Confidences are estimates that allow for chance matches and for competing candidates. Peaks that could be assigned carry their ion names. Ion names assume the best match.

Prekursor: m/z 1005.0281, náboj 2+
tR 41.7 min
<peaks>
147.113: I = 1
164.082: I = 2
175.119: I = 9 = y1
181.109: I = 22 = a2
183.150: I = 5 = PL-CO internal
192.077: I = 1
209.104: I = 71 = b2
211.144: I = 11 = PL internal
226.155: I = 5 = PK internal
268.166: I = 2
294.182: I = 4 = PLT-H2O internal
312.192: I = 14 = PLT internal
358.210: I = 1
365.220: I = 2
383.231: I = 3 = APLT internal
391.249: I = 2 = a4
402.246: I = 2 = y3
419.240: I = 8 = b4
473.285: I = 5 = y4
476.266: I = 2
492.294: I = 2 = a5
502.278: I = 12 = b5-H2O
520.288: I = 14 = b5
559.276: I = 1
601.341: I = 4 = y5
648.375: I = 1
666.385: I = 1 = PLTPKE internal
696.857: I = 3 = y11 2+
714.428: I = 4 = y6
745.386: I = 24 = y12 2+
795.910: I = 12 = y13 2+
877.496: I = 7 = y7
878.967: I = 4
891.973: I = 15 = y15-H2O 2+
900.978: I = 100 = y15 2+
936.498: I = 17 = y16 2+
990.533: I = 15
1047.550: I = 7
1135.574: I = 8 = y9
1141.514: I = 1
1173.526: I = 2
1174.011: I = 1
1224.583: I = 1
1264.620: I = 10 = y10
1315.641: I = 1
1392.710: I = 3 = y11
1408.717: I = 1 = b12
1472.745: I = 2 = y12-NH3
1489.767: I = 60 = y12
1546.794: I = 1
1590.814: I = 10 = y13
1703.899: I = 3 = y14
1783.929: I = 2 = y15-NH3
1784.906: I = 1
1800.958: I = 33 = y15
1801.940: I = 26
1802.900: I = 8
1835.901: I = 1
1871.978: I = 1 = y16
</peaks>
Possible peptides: {"HAPLTPKEEEYLQAQVR": "99%"}
Modified residues: none
Calculated monoisotopic mass: 2008.0378 Da
Mass error: +1.9 ppm
Matched intensity: 86%
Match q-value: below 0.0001
From protein: DNA (cytosine-5)-methyltransferase 3-like (Dnmt3l, Q9CWR8)
Residues: 370-386
Taxon: Mus musculus
Neutral mass: 2008.042 Da
Residues whose order the peaks leave open: Q15-V16

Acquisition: The material is from Mus musculus. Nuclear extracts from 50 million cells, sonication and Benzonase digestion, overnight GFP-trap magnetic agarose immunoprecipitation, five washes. Experimental condition: material: nuclear extract; extract: GFP-trap immunoprecipitate. Digestion protease: trypsin. Spectra from Q Exactive HF-X, fragmentation method HCD.